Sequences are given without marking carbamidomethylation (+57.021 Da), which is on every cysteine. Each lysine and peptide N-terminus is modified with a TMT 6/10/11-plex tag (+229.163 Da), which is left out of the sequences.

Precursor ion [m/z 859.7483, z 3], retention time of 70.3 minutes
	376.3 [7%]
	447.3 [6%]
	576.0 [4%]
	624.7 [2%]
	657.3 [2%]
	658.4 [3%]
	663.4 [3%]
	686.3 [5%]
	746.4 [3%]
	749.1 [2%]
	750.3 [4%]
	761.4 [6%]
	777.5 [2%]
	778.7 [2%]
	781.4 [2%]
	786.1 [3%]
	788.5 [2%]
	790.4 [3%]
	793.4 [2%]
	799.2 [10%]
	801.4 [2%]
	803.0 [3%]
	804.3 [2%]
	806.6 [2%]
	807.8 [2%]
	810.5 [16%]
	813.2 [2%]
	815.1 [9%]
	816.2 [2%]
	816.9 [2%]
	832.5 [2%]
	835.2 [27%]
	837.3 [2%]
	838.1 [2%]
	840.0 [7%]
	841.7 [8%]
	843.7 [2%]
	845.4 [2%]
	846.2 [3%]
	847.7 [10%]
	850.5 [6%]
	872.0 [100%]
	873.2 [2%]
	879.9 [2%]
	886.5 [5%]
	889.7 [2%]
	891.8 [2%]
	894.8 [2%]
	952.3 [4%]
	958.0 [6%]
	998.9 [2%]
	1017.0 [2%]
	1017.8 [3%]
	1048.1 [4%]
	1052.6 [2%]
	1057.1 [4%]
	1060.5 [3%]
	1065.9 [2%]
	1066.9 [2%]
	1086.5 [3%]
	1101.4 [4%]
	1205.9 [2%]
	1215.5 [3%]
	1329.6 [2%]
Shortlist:
1) ASQGLLSSIENS(ph)ESDSSEAK (0.80)
2) ASQGLLSSIENSES(ph)DSSEAK (0.15)
The site of the modification is ambiguous.
From protein: Telomere-associated protein RIF1 (RIF1, Q5UIP0)
Position in protein: 1541-1560
Taxon: Homo sapiens
Observed mass: 2576.223 Da
What each peak is (best match):
- y1, 376.3
- y2, 447.3
- y4, 663.4
- b5, 686.3
- y11^2, 746.4
- y5, 750.3
- b6-H2O, 781.4
- b6, 799.2
- y12^2, 803.0
- y13^2, 846.2
- b14-H2O^2, 847.7
- b7, 886.5
- y14^2, 889.7
- b16^2, 958.0
- b18-H3PO4^2, 1017.0
- b19-H3PO4^2, 1052.6
- b18^2, 1065.9
- b19^2, 1101.4
- b10, 1215.5
- b11, 1329.6

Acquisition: Source species: Homo sapiens. Conditions of this sample: strain: HEK293T; material: cells; extract: phosphopeptide enrichment (Fe-NTA); fraction: 5. Digested with trypsin. How were the spectra acquired? On Orbitrap Fusion Lumos, using CID. Fragment tolerance: 0.5 m/z.